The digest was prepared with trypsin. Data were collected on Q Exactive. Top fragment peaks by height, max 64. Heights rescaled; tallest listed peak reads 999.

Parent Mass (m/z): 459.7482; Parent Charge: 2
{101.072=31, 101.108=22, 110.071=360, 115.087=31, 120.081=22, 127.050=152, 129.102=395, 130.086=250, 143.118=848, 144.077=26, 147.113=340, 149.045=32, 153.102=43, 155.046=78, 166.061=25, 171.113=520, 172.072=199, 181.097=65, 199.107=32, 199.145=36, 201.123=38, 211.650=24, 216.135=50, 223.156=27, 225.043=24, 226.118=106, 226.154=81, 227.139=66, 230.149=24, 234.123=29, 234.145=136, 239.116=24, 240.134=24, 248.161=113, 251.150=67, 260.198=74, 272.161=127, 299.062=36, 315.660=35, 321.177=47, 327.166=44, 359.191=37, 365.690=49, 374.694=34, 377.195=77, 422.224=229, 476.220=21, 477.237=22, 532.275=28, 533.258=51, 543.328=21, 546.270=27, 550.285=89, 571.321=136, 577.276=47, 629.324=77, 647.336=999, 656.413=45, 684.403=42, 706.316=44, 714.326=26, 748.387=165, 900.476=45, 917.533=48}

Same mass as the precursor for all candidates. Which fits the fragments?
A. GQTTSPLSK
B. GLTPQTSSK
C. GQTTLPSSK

B, that is, GLTPQTSSK.

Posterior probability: 0.99
Annotation: 147.113: y1+, 234.145: y2+, 321.177: y3+, 422.224: y4+, 550.285: y5+, 647.336: y6+, 748.387: y7+, 374.694: y7++, 171.113: b2+, 272.161: b3+, 129.102: y1-H2O+, 130.086: y1-NH3+, 216.135: y2-H2O+, 532.275: y5-H2O+, 533.258: y5-NH3+, 629.324: y6-H2O+, 315.660: y6-NH3++, 365.690: y7-H2O++, 153.102: b2-H2O+, 143.118: a2+, 181.097: int. TP-H2O, 199.107: int. TP, 226.118: int. PQ, 327.166: int. TPQ, 101.072: Q immonium, 101.108: K immonium